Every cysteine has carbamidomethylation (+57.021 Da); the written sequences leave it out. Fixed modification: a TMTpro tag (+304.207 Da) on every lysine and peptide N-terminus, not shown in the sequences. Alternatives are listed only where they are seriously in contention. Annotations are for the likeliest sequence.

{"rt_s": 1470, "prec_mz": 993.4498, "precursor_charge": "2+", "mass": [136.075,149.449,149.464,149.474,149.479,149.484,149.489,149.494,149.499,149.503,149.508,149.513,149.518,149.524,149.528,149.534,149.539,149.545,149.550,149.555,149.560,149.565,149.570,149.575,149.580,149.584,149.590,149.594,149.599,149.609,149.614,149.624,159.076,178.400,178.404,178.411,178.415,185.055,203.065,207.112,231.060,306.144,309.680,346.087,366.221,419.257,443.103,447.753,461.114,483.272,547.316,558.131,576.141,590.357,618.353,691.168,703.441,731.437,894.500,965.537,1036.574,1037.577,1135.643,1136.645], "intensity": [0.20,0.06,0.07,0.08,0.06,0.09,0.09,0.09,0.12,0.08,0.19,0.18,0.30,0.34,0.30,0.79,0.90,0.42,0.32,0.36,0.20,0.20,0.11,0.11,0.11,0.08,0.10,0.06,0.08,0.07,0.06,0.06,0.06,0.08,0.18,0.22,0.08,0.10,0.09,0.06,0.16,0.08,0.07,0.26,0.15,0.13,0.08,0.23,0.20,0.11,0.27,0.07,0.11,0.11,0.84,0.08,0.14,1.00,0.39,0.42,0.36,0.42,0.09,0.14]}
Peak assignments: 731.437 is b4 | 618.353 is b3 | 965.537 is b6 | 1037.577 is b7 13C | 894.500 is b5 | 1036.574 is b7 | 547.316 is b2 | 346.087 is internal-DDD | 461.114 is internal-DDDD | 136.075 is immonium Y | 703.441 is a4 | 419.257 is b1 | 590.357 is a3 | 1135.643 is b8 | 306.144 is internal-YAA
Peptide call: NQAIYAAVDDDDDDAA (secure, 99%)
Chemical formula: C76[13C]7H125N19[15N]2O35; Monoisotopic mass: 1984.8822 Da; Mass error: +1.4 ppm; Matched intensity: 38%; Bond coverage: 8 of 15; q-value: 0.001; From protein: Lariat debranching enzyme (DBR1, Q9UK59); Taxon: Homo sapiens; Residues whose order the peaks leave open: D9-A16

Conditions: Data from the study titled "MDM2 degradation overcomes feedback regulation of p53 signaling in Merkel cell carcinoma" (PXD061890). The biological material was derived from Homo sapiens. Protein cleavage by trypsin. How were the spectra acquired? On Orbitrap Fusion Lumos, using HCD.